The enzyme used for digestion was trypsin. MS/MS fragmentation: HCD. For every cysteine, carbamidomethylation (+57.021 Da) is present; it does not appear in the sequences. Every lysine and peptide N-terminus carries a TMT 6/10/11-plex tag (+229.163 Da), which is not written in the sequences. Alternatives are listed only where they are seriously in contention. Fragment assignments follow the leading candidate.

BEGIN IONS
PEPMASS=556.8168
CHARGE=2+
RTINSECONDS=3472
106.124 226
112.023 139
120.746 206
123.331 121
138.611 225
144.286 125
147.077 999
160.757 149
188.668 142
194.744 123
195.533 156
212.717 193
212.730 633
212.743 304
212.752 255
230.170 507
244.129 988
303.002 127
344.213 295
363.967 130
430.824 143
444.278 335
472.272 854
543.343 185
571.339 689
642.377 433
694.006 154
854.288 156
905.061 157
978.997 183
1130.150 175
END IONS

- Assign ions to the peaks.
  147.08 -> y1; 244.13 -> y2; 344.21 -> b1; 472.27 -> b2; 571.34 -> b3; 642.38 -> b4; 444.28 -> a2; 543.34 -> a3; 230.17 -> cleaved tag

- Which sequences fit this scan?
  {"NQVALNPQ": 0.99}

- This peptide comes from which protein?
  Heat shock 70 kDa protein 1A (HSPA1A, P0DMV8), residues 57 to 64.

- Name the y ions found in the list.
  y1 and y2.

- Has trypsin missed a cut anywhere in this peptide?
  The peptide contains none.